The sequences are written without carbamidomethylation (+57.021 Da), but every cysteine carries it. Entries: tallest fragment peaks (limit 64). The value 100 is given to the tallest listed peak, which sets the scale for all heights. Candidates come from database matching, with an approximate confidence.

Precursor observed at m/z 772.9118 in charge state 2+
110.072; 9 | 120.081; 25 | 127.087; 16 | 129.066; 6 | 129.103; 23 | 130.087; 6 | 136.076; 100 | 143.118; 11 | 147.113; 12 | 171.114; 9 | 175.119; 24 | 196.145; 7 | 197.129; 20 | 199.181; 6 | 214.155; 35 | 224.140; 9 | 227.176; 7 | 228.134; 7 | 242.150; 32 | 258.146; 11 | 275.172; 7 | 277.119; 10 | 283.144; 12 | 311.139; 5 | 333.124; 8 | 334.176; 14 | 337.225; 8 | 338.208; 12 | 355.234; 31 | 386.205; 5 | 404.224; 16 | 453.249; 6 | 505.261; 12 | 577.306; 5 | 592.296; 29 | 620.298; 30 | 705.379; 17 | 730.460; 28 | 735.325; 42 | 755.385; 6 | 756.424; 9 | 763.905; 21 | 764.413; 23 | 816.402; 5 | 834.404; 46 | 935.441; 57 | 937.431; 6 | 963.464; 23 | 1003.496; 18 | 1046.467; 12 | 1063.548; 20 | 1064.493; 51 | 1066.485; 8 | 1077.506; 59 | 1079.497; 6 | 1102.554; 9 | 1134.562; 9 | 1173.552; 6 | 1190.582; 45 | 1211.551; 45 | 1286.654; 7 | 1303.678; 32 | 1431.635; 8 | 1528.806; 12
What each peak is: 147.113 y1 +K | 275.172 y2 +Q | 505.261 y4 +TE | 592.296 y5 +S | 705.379 y6 +L | 963.464 y8 +EE | 1077.506 y9 +N | 1190.582 y10 +L | 1303.678 y11 +L | 242.150 b2 +QL | 355.234 b3 +L | 129.103 y1-H2O | 130.087 y1-NH3 | 258.146 y2-NH3 | 386.205 y3-H2O | 816.402 y7-H2O | 1286.654 y11-NH3 | 224.140 b2-H2O | 337.225 b3-H2O | 338.208 b3-NH3 | 214.155 a2 | 763.905 prec-H2O++ | 764.413 prec-H2O++ M+1
Hits:
#1 QLLLNEELSTEQK (confidence 0.99)
PTMs: none; Theoretical neutral mass: 1543.8094 Da; Precursor error: -0.2 ppm; Share of listed intensity explained: 38%; Precursor neutral mass: 1543.809 Da

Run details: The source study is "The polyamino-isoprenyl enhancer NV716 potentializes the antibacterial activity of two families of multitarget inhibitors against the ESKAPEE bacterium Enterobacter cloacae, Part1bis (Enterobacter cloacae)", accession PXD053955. The analysed material came from Enterobacter cloacae. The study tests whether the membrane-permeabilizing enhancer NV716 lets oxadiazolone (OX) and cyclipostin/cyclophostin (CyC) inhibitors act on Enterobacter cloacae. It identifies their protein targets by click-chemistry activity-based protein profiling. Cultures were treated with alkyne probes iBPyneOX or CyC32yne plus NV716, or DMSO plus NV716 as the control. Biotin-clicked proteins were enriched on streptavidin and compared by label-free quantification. Cells treated overnight with probe plus NV716 were bead-lysed, clicked to desthiobiotin-PEG3-azide and enriched on streptavidin. Proteins ran briefly into a NuPAGE gel and were trypsin digested. LC-MS/MS ran on a Q Exactive Plus with HCD, label-free quantification. Digestion enzyme: trypsin. Instrument used: Q Exactive Plus. Fragment peaks have been charge-reduced to 1+ wherever their charge could be determined.